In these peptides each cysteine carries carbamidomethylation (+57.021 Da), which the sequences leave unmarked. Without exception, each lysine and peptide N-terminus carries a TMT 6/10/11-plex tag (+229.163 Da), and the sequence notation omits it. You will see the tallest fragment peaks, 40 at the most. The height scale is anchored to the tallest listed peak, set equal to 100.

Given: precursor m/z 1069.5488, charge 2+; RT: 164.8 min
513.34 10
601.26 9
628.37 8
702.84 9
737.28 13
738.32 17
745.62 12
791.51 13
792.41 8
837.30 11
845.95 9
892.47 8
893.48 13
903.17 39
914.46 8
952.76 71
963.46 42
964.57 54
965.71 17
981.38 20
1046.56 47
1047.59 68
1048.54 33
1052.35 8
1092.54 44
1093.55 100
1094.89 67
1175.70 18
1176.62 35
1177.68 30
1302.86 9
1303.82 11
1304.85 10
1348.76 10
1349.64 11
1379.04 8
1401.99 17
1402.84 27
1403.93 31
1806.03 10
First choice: GILDYTAEPIVSSDIVGC
Chance of being right: 0.90
Calculated monoisotopic mass: 2137.0816 Da
Precursor error: +0.7 ppm
Intensity explained: 24%
Backbone bonds with an ion: 8 of 17
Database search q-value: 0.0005
Source protein: Glyceraldehyde-3-phosphate dehydrogenase (GAPDH3, A0SNX1)
Residues: 286-303
Measured neutral mass: 2137.083 Da
Peptide ends: one end was not made by the enzyme
Residues whose order the peaks leave open: G1-L3, P9-I10, S12-C18
Annotation: 737.28 y7, 1046.56 y10, 1175.70 y11, 513.34 b3, 628.37 b4, 791.51 b5, 892.47 b6, 963.46 b7, 1092.54 b8, 1302.86 b10, 1401.99 b11, 792.41 b5 M+1

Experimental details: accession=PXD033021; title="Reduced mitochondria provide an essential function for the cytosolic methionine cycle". The sample was sourced from Paratrimastix pyriformis. Recorded for this sample: material: cells; tmt channels: differential centrifugation subcellular fractions (LOPIT). Proteins were subjected to digestion with trypsin. These are CID spectra acquired on Orbitrap Fusion. Fragment tolerance: 0.5 m/z.